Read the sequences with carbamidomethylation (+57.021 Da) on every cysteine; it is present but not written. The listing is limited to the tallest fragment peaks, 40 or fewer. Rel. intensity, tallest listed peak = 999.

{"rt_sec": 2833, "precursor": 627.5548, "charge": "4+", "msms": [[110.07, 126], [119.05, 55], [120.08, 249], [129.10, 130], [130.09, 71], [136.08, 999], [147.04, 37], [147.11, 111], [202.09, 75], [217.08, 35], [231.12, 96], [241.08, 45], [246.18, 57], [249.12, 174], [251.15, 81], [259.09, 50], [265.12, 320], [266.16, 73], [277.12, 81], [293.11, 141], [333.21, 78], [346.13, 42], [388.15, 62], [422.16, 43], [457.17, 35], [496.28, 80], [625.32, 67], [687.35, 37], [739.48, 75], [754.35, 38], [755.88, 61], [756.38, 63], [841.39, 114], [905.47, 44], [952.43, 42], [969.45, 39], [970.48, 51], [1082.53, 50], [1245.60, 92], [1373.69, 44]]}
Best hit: YEEFESVLHKYLQSEEYSVK
ID confidence: almost certain, 99%
Mods: none
Matched intensity: 86%
Measured neutral mass: 2506.190 Da
Peak annotations: {"imm(Y)": 136.08, "a2": 265.12, "imm(F)": 120.08, "internal-EF-CO": 249.12, "b2": 293.11, "y1-H2O": 129.10, "imm(H)": 110.07, "y7": 841.39, "y1": 147.11, "y10": 1245.60, "internal-LH": 251.15, "internal-EF": 277.12, "y4": 496.28, "y3": 333.21, "internal-HK": 266.16, "y1-NH3": 130.09, "y5": 625.32, "y12^2+ isotope": 756.38, "y12^2+": 755.88, "y2": 246.18, "y9": 1082.53, "internal-EE": 259.09, "internal-EE-H2O": 241.08, "y11": 1373.69, "y15^2+": 905.47, "b3": 422.16, "y8-NH3": 952.43, "y8": 969.45, "y11^2+": 687.35, "internal-ES": 217.08}

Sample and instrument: The sample: run type: standard. These are HCD spectra. Source: synthetic peptides.